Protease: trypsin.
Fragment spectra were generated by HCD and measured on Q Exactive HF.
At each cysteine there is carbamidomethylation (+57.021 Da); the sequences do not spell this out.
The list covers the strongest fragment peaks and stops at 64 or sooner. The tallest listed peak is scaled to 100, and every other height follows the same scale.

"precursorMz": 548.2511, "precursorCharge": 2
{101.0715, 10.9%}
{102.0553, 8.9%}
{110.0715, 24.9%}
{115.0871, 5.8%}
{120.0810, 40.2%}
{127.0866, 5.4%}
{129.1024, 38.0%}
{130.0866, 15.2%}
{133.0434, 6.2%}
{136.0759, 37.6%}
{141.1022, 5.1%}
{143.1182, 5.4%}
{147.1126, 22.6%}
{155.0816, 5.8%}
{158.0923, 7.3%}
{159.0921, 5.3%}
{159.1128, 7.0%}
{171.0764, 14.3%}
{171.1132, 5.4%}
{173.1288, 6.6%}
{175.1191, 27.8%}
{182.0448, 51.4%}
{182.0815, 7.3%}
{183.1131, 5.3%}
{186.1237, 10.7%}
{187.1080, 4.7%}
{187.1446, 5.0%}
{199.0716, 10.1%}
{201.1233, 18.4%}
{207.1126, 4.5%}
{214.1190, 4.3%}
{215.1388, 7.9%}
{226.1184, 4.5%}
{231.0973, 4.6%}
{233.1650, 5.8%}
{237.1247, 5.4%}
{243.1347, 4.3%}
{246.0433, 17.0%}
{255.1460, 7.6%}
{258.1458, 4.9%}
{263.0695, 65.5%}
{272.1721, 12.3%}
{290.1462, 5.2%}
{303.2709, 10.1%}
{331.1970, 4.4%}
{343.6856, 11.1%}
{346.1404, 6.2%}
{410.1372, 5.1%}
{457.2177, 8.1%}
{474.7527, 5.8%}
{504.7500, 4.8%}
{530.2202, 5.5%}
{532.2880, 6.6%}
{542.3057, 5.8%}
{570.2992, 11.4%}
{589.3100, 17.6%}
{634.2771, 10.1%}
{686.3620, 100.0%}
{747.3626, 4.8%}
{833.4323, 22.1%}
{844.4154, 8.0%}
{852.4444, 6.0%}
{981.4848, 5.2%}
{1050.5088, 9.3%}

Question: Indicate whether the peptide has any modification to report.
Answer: Yes, this peptide has oxidation on M2.

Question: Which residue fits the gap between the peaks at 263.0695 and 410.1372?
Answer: Delta = 147.0677; match: phenylalanine (F) (residue mass 147.0684).

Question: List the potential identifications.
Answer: DM[Oxidation]FPGPYPR
Probability correct: 0.99

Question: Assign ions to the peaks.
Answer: 175.1191 y1 +R; 272.1721 y2 +P; 532.2880 y4 +PY; 589.3100 y5 +G; 686.3620 y6 +P; 343.6856 y6^2; 833.4323 y7 +F; 263.0695 b2 +DM[Oxidation]; 410.1372 b3 +F; 158.0923 y1-NH3; 255.1460 y2-NH3; 199.0716 b2-CH4SO; 346.1404 b3-CH4SO; 127.0866 internal PG-CO; 155.0816 internal PG; 120.0810 immonium F; 136.0759 immonium Y